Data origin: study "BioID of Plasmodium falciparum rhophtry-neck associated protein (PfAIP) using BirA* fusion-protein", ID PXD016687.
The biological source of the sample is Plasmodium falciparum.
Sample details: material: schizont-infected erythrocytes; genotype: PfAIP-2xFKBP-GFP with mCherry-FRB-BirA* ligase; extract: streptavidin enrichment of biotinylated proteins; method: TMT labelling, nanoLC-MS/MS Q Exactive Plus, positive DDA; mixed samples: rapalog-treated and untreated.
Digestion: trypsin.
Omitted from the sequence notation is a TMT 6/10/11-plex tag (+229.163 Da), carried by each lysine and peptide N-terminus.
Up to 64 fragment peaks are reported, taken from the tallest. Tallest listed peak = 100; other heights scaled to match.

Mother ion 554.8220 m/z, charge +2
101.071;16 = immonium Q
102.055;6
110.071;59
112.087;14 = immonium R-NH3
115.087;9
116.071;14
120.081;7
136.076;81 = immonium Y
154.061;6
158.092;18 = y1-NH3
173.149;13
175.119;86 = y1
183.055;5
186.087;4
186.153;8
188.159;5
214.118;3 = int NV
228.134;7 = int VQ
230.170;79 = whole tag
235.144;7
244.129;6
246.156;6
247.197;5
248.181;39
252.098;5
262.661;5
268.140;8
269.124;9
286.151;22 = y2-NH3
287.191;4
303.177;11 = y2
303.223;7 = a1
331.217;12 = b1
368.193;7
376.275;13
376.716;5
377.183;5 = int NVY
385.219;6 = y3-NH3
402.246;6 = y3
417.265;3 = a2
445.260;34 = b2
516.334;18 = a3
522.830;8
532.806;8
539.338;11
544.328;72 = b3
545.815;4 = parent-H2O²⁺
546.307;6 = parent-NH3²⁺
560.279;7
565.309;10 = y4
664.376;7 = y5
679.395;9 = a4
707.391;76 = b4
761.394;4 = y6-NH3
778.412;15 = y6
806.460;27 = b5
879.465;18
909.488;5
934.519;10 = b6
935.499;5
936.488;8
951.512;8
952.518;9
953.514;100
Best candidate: TNVYVQR [0.99]
Modified residues: only the fixed ones
Precursor error: +5.0 ppm
Explained intensity: 60%
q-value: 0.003
Residues whose order the peaks leave open: none